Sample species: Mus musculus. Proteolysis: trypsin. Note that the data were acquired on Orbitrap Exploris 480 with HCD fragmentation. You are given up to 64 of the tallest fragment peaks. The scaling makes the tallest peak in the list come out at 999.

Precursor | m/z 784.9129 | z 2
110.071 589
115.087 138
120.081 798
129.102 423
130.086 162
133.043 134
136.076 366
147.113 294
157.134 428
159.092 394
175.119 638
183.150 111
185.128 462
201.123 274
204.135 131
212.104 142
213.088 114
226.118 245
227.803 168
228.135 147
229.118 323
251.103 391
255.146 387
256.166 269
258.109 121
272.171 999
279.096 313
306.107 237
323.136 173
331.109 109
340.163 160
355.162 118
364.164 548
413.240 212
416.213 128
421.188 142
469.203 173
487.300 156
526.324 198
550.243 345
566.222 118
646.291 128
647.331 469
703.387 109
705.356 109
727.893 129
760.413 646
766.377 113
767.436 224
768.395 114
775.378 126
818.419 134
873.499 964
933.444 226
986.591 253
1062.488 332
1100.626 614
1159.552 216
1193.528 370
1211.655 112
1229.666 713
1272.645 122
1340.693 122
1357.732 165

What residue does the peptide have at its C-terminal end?
R = arginine.

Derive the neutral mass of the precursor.
1567.811 Da, calculated as (m/z − 1.00728) × 2.

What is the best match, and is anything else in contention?
NPQENILLC[Carbamidomethyl]QALR (prob. 0.99)

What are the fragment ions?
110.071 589 ?
115.087 138 ?
120.081 798 ?
129.102 423 ?
130.086 162 ?
133.043 134 Imm-C(cam)
136.076 366 ?
147.113 294 ?
157.134 428 ?
159.092 394 ?
175.119 638 y1
183.150 111 ?
185.128 462 ?
201.123 274 ?
204.135 131 ?
212.104 142 b2
213.088 114 ?
226.118 245 ?
227.803 168 ?
228.135 147 ?
229.118 323 ?
251.103 391 ?
255.146 387 ?
256.166 269 ?
258.109 121 ?
272.171 999 ?
279.096 313 ?
306.107 237 ?
323.136 173 b3-NH3
331.109 109 ?
340.163 160 b3
355.162 118 internal PQE
364.164 548 ?
413.240 212 ?
416.213 128 ?
421.188 142 ?
469.203 173 b4
487.300 156 y4
526.324 198 ?
550.243 345 ?
566.222 118 b5-NH3
646.291 128 ?
647.331 469 y5
703.387 109 ?
705.356 109 ?
727.893 129 y12^2
760.413 646 y6
766.377 113 ?
767.436 224 ?
768.395 114 ?
775.378 126 ?
818.419 134 ?
873.499 964 y7
933.444 226 ?
986.591 253 y8
1062.488 332 ?
1100.626 614 y9
1159.552 216 ?
1193.528 370 ?
1211.655 112 y10-H2O
1229.666 713 y10
1272.645 122 ?
1340.693 122 y11-NH3
1357.732 165 y11
Likely co-fragmented peptide: DYVMEDDVNMAIR, 2+, precursor 785.85. Ions: 279.096 b2, 818.419 y7, 933.444 y8, 1062.488 y9, 1193.528 y10